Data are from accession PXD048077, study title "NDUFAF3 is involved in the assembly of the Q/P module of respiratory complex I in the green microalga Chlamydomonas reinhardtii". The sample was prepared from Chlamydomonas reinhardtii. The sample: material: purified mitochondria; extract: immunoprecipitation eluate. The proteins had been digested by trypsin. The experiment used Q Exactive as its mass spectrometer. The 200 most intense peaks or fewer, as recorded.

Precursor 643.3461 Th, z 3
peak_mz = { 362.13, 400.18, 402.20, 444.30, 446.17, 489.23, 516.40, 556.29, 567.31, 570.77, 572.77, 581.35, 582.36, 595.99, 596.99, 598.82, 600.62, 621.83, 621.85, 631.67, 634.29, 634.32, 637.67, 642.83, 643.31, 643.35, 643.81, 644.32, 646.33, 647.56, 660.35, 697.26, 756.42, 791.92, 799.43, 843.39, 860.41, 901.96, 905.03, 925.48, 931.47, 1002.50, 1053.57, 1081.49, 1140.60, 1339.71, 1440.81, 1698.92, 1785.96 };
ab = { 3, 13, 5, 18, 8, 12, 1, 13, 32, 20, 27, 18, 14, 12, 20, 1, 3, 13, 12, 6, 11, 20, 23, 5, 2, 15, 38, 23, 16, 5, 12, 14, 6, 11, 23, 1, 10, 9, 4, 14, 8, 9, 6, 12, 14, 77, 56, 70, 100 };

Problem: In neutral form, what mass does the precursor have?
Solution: Neutral mass: 1927.016 Da; formula: (m/z − 1.00728) × 3.

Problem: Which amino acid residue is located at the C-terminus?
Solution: Arginine, R.

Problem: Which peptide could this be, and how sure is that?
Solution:
  AASTSAVVTSKQDTHAVVR: 0.99

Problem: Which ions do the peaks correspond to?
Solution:
mz,ion
400.18,b(5)-H2O
444.30,y(4)
489.23,b(6)
581.35,y(5)
595.99,y(17) 3+
637.67,precursor-NH3 3+
799.43,y(15) 2+
925.48,y(8)
1053.57,y(9)
1140.60,y(10)
1698.92,y(16)
1785.96,y(17)